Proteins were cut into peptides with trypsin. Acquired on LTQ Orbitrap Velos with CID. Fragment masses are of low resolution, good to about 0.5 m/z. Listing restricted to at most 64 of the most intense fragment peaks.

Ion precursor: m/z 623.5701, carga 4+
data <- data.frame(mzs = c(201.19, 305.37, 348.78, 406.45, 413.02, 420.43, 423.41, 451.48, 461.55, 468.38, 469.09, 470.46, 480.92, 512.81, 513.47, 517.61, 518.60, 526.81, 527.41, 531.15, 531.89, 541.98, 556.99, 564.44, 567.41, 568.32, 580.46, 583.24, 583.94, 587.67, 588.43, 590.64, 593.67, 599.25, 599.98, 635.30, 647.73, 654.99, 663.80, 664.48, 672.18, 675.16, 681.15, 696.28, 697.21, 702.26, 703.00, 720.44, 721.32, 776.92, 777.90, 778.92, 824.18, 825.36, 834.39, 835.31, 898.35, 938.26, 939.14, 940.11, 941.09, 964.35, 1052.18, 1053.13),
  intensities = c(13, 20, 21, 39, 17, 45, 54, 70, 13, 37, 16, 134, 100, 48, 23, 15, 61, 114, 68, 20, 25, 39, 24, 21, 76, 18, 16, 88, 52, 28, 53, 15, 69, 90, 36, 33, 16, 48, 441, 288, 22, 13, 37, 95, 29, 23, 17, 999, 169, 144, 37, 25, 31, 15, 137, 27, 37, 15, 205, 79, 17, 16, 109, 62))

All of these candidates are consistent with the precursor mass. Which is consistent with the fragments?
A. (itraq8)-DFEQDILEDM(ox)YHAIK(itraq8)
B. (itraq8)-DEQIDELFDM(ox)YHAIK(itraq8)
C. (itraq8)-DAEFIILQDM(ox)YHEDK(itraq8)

Answer: A
Per candidate, the matched b and y ions number 21 for A, 9 for B and 2 for C.

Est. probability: 0.99
Assigned peaks: 564.44 y2, 635.30 y3, 468.38 y5++, 599.25 y7++, 663.80 y8++, 720.44 y9++, 480.92 y9+++, 776.92 y10++, 834.39 y11++, 898.35 y12++, 567.41 b2, 696.28 b3, 939.14 b5, 470.46 b5++, 526.81 b6++, 583.24 b7++, 568.32 b2 iso1, 697.21 b3 iso1, 940.11 b5 iso1